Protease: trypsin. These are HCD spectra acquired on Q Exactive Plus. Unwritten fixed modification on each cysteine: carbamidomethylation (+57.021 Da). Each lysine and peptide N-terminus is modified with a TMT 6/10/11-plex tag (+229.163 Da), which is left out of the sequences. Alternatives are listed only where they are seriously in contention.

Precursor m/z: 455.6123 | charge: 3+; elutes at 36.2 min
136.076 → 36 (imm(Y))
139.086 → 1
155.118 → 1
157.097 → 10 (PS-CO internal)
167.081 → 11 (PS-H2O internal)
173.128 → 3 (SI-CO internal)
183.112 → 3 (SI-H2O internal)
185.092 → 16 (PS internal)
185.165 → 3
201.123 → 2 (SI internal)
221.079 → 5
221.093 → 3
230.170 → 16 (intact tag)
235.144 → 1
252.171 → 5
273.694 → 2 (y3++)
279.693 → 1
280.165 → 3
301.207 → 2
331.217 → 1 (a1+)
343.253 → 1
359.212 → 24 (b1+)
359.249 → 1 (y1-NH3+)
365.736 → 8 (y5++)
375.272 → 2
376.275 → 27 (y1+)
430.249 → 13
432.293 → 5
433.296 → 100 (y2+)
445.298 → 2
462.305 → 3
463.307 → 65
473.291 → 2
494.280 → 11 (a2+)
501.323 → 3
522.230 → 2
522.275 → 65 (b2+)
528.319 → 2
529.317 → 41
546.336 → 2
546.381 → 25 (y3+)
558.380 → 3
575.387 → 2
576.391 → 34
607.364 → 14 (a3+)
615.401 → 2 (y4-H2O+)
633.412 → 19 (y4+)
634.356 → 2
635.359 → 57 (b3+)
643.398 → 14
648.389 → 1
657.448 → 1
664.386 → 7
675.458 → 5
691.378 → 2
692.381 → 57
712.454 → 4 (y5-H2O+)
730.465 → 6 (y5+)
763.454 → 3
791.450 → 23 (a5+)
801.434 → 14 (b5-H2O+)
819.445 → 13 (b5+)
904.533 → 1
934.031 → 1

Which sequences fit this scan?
{"EYIPSIGK": "secure"}

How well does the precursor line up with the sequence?
The error is +2.5 ppm relative to the theoretical m/z of 455.6112.

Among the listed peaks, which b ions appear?
b1, b2, b3 and b5.

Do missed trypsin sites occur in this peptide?
The peptide contains none.

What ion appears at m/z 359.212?
That's b1+ at m/z 359.212, in other words the first residue (E), charge 1+.